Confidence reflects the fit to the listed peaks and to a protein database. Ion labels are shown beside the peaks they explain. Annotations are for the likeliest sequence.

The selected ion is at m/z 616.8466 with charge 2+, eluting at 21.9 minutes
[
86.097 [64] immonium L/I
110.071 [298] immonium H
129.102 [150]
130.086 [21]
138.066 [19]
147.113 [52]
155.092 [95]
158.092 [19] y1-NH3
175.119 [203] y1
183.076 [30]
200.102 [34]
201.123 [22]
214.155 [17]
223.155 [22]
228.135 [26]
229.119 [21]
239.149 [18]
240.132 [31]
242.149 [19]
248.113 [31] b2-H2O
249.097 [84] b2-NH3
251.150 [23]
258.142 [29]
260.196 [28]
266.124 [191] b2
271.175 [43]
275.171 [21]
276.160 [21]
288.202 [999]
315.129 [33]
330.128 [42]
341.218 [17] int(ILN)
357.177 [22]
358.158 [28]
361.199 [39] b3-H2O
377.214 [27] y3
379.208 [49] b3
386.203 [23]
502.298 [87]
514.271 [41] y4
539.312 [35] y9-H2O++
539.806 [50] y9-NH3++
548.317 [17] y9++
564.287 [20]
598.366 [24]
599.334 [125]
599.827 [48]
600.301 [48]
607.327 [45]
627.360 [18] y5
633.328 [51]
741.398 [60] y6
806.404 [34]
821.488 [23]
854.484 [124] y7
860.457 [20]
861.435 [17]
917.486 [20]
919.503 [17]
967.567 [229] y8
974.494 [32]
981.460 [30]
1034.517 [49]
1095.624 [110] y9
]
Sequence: HQILNIHTTR, confident
PTMs: none; Elemental formula: C53H89N19O15; Theoretical neutral mass: 1231.6786 Da; Mass error: +0.1 ppm; Intensity explained: 40%; Backbone bonds with an ion: 8 of 9; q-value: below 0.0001

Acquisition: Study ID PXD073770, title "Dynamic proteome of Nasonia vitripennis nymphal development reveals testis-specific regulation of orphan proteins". The sample is from Nasonia vitripennis. Peptides were generated by digestion with trypsin. Mass spectrometer used: Q Exactive HF.